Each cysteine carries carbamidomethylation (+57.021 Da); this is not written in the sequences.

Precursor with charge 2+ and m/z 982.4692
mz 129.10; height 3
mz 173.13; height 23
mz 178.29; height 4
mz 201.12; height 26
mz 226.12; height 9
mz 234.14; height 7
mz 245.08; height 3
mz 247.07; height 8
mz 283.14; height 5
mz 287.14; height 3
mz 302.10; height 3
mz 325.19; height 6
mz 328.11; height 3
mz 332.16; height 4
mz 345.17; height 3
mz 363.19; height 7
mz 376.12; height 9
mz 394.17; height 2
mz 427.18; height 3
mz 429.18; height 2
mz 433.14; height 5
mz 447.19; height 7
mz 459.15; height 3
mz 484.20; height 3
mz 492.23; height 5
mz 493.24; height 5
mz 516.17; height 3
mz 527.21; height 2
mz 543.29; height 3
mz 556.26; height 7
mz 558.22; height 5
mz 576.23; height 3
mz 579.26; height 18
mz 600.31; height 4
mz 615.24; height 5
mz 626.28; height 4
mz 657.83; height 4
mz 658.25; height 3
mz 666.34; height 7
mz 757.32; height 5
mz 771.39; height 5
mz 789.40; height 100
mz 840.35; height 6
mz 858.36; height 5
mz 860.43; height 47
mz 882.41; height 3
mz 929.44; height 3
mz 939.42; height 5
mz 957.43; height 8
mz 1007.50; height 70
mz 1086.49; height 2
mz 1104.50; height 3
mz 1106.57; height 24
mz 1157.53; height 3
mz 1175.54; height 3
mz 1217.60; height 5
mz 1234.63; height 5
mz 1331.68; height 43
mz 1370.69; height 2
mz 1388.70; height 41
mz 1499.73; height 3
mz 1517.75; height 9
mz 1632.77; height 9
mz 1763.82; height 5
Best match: TVMDEGPQVFAPLSEESK
Estimated probability: 0.99
Formula: C85H134N20O31S
Precursor error: -0.3 ppm
Backbone bonds with an ion: 14 of 17
From protein: Centromere/kinetochore protein zw10 homolog (ZW10, O43264)
Residues: 688-705
Neutral mass: 1962.924 Da
Residues whose order the peaks leave open: T1-V2, P12-L13, S17-K18
Labelled peaks: y7 (789.40) | y9 (1007.50) | y8 (860.43) | y12 (1331.68) | y13 (1388.70) | b2 (201.12) | y10 (1106.57) | a2 (173.13) | y5 (579.26) | y15 (1632.77) | MDE internal (376.12) | PQ internal (226.12) | y14 (1517.75) | MD internal (247.07) | b9 (957.43) | y2 (234.14) | y12(2+) (666.34) | PLSEE internal (556.26) | y3 (363.19) | b4 (447.19) | PQV internal (325.19) | b8-18 (840.35) | y7-18 (771.39) | MDEG internal (433.14) | b9-18 (939.42) | b8 (858.36) | y11 (1234.63) | y11-17 (1217.60) | y16 (1763.82) | y4 (492.23) | b6-18 (615.24) | b5-18 (558.22) | GPQ internal (283.14) | b3 (332.16) | y12-17(2+) (657.83) | DEG internal (302.10) | b11 (1175.54) | b10 (1104.50) | y3-18 (345.17) | y16(2+) (882.41) | DE internal (245.08) | b11-18 (1157.53) | b5 (576.23) | y14-18 (1499.73) | y1-18 (129.10) | a9 (929.44) | PQVFA internal (543.29) | b10-18 (1086.49) | b4-18 (429.18) | y13-18 (1370.69)

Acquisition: Sampled organism(s): Homo sapiens. Conditions of this sample: strain: U2OS; material: cells; genotype: overexpression of TMEM55B-GFP; extract: GFP immunoprecipitation, gel bands. The sample was digested using trypsin. Data were collected with HCD fragmentation on Orbitrap Fusion Lumos.